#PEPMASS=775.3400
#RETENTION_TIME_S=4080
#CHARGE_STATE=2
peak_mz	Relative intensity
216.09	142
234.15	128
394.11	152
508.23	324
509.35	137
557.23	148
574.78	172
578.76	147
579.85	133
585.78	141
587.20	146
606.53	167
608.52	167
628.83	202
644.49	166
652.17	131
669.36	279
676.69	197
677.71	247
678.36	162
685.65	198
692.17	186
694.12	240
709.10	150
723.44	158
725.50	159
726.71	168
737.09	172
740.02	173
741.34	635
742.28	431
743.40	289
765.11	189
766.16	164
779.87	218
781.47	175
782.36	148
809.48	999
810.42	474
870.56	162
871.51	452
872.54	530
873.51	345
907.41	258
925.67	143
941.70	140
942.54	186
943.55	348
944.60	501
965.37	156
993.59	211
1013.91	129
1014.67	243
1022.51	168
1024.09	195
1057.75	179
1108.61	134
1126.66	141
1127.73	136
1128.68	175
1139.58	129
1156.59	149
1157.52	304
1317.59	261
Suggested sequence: AALHDPGFPSYC(+57.02)QS, high
PTMs: carbamidomethylation on C12
Molecular formula: C68H96N18O22S
Calculated mass: 1548.6667 Da
Error: -0.8 ppm
Protein: Bromodomain adjacent to zinc finger domain protein 2A (BAZ2A, Q9UIF9)
Position in protein: 906-919
Organism: Homo sapiens
Measured neutral mass: 1548.665 Da
Fragment assignments: 809.48 b8, 741.34 y6, 810.42 b8 M+1, 508.23 b5, 1157.52 y10, 993.59 b10, 781.47 a8, 740.02 y13^2+, 394.11 y3, 1156.59 b11, 557.23 y4, 509.35 b5 M+1, 234.15 y2

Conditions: Organism(s): Homo sapiens. The sample: strain: HEK293 Flp-In T-REx; material: centrosome-nucleus complexes; extract: streptavidin pull-down (BioID). Digest: trypsin. Acquired on Orbitrap Fusion with CID. Expect fragment mass errors of up to 0.5 m/z.